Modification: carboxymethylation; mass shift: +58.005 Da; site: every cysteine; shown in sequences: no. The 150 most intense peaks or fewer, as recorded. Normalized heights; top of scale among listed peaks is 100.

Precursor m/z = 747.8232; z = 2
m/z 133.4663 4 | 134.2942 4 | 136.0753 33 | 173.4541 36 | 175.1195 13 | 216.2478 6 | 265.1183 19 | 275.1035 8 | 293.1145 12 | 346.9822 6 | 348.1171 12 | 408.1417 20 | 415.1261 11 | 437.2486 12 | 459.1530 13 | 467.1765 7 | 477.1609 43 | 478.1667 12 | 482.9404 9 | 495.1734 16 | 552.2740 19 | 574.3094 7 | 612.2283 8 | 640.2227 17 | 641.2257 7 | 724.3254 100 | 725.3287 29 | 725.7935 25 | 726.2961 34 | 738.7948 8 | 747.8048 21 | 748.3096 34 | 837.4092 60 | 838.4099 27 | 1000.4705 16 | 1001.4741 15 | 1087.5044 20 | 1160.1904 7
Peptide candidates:
1. [Formyl]-TYDSYLGDDYVR, probability 0.90
Chemical formula: C66H91N15O25
Mass error: +0.5 ppm
Intensity explained: 67%
Backbone bonds with an ion: 8 of 11
Protein's organism: Bos taurus
Measured neutral mass: 1493.632 Da
Order not shown by the fragments: T1-Y2, G7-D8, Y10-V11
Identified fragments: {"175.1195": "y1", "437.2486": "y3", "552.2740": "y4", "724.3254": "y6", "837.4092": "y7", "1000.4705": "y8", "1087.5044": "y9", "293.1145": "b2", "408.1417": "b3", "495.1734": "b4", "275.1035": "b2-H2O", "477.1609": "b4-H2O", "640.2227": "b5-H2O", "265.1183": "a2", "467.1765": "a4", "136.0753": "imm. Y", "478.1667": "b4-H2O isotope", "641.2257": "b5-H2O isotope", "725.3287": "y6 isotope", "838.4099": "y7 isotope", "1001.4741": "y8 isotope"}

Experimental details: The biological source of the sample is Mus musculus. Protein digestion was performed with trypsin. Acquisition was done on Orbitrap Fusion.